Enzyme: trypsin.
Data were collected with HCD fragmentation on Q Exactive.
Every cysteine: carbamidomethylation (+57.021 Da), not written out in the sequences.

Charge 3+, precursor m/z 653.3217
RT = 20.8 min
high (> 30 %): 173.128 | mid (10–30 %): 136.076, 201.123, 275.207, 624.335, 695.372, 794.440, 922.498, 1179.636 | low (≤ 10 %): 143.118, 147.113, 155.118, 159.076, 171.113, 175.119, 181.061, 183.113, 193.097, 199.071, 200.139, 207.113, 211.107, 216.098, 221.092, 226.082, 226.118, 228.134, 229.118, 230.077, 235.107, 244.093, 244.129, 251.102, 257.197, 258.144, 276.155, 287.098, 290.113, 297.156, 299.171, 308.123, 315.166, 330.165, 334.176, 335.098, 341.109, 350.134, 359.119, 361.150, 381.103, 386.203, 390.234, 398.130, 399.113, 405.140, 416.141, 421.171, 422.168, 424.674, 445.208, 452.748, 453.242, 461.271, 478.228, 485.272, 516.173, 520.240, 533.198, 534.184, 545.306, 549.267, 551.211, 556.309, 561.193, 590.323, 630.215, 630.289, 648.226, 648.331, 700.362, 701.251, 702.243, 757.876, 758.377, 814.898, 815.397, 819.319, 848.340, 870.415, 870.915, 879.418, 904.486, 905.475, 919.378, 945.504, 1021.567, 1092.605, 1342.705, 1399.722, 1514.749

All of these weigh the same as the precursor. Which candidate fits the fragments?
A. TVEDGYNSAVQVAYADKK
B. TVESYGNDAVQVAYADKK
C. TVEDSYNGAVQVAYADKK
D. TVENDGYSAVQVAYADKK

Best fit: D
Looking at matched b and y ions, we get 16 for A, 14 for B, 14 for C and 21 for D.

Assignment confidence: near certain
Ions assigned: {"Imm-Y": 136.076, "int. AV-28": 143.118, "y1": 147.113, "int. SA": 159.076, "int. AV": 171.113, "a2": 173.128, "b2-18": 183.113, "int. GY-28": 193.097, "int. VQ-28": 200.139, "b2": 201.123, "int. AY-28": 207.113, "int. VE-18": 211.107, "int. EN-28": 216.098, "int. GY": 221.092, "int. EN-18": 226.082, "int. VQ": 228.134, "int. VE": 229.118, "int. ND": 230.077, "int. AY": 235.107, "int. EN": 244.093, "int. DK": 244.129, "int. YS": 251.102, "y2-18": 257.197, "int. SAV": 258.144, "y2": 275.207, "int. NDG": 287.098, "int. GYS-18": 290.113, "int. AVQ": 299.171, "int. GYS": 308.123, "int. ADK": 315.166, "b3": 330.165, "int. VAY": 334.176, "int. END-18": 341.109, "int. YAD": 350.134, "int. END": 359.119, "int. SAVQ": 386.203, "y3": 390.234, "int. ENDG": 416.141, "int. AYAD": 421.171, "y8-18^2": 452.748, "y8-17^2": 453.242, "y4": 461.271, "int. YADK": 478.228, "y11^2": 590.323, "y5": 624.335, "y6": 695.372, "y13^2": 700.362, "y14^2": 757.876, "y14^2 isotope": 758.377, "y7": 794.440, "y15^2": 814.898, "y15^2 isotope": 815.397, "b8-18": 848.340, "y16-18^2": 870.415, "y16-18^2 isotope": 870.915, "y16^2": 879.418, "y8-18": 904.486, "y8-17": 905.475, "b9-18": 919.378, "y8": 922.498, "y9": 1021.567, "y10": 1092.605, "y11": 1179.636, "y12": 1342.705, "y13": 1399.722, "y14": 1514.749}